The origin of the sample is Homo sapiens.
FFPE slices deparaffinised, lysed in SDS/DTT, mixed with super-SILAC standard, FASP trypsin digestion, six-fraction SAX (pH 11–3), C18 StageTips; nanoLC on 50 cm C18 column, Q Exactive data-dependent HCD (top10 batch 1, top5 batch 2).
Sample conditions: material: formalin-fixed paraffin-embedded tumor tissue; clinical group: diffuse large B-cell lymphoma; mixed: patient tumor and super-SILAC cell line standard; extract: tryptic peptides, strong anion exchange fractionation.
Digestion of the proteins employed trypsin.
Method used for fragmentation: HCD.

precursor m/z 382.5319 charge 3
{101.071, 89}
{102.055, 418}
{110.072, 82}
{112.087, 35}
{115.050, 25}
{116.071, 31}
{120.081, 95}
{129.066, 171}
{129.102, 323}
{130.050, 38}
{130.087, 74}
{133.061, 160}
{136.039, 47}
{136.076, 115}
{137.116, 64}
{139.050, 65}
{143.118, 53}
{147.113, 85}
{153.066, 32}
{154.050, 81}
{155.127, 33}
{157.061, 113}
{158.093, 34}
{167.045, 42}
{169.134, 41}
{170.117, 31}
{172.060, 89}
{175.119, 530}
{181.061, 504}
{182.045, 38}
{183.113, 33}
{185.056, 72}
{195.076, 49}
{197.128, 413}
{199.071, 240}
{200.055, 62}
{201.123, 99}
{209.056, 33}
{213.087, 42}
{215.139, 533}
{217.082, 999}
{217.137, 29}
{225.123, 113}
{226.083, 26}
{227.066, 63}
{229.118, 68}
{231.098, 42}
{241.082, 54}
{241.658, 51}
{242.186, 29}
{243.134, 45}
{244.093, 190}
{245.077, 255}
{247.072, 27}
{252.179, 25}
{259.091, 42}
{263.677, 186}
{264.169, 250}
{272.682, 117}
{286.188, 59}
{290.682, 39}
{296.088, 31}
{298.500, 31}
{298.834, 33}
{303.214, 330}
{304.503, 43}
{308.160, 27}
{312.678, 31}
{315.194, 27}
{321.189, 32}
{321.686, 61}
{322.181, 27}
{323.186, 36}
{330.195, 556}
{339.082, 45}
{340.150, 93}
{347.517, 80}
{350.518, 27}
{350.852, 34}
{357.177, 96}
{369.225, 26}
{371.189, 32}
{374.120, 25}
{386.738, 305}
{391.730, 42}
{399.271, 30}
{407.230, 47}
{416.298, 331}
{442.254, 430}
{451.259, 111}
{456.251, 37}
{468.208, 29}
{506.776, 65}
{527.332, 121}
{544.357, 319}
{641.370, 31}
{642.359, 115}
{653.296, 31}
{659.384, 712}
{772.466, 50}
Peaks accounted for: 175.119: y1; 303.214: y2; 416.298: y3; 544.357: y4; 272.682: y4++; 659.384: y5; 330.195: y5++; 772.466: y6; 386.738: y6++; 451.259: y7++; 245.077: b2; 374.120: b3; 158.093: y1-NH3; 286.188: y2-NH3; 399.271: y3-NH3; 527.332: y4-NH3; 264.169: y4-NH3++; 641.370: y5-H2O; 642.359: y5-NH3; 321.189: y5-H2O++; 321.686: y5-NH3++; 442.254: y7-H2O++; 506.776: y8-H2O++; 227.066: b2-H2O; 217.082: a2; 201.123: internal LD-CO; 215.139: internal EL-CO; 225.123: internal EL-H2O; 229.118: internal LD; 231.098: internal EE-CO; 241.082: internal EE-H2O; 242.186: internal LK; 243.134: internal EL; 244.093: internal DQ; 259.091: internal EE; 357.177: internal LDQ; 101.071: imm. Q; 102.055: imm. E; 112.087: imm. R-NH3
Likeliest peptide: DEELDQLKR - tentative; alternatively DEEIDQLKR - tentative
Precursor neutral mass: 1144.574 Da